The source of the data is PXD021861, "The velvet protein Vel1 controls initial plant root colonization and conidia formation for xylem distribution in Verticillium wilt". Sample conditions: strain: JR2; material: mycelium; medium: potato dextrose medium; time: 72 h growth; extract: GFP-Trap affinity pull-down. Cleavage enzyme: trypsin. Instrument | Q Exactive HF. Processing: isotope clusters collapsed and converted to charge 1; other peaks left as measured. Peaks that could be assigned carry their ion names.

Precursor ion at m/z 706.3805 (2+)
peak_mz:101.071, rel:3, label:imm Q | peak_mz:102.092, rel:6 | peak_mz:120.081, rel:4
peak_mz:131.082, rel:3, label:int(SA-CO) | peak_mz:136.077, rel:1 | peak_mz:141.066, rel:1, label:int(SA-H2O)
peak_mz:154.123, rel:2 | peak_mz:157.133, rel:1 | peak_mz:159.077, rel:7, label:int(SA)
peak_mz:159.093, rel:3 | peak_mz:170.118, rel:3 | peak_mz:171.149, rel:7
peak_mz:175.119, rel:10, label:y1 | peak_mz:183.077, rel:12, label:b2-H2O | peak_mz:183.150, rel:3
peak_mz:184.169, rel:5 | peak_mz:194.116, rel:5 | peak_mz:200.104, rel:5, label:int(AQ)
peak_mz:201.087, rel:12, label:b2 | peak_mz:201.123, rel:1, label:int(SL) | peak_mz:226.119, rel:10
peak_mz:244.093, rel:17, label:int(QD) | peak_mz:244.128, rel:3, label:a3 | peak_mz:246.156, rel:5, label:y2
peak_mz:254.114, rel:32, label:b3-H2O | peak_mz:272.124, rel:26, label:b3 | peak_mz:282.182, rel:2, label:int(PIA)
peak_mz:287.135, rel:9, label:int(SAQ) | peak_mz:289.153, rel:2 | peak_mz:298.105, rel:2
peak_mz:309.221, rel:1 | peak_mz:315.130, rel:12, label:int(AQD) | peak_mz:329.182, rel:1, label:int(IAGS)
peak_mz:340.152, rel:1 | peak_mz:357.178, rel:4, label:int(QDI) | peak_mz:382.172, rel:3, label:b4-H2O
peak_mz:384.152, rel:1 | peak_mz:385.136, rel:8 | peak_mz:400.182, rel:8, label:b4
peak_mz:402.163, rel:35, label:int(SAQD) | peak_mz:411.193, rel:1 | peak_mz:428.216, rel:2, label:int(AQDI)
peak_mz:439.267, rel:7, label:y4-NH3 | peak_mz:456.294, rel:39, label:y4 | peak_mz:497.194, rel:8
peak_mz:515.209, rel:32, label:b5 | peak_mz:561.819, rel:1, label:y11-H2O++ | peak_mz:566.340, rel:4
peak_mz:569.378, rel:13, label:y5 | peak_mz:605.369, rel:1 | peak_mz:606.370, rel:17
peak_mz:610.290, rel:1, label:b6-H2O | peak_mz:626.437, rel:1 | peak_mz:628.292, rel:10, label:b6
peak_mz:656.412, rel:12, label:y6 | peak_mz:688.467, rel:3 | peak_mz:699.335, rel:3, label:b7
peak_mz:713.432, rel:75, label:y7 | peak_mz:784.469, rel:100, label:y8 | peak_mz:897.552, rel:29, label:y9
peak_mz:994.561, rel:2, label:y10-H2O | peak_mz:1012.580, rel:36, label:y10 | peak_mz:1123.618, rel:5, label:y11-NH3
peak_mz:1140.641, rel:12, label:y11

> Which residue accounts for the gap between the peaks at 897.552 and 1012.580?
The spacing comes out at 115.028. That corresponds to aspartate (D), residue mass 115.027.

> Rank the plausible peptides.
[+42.0106]-ASAQDIAGSLPIAR
Conf.: near certain, 99%

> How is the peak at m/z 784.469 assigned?
At m/z 784.469: y8, corresponding to the last 8 residues (AGSLPIAR), charge 1+.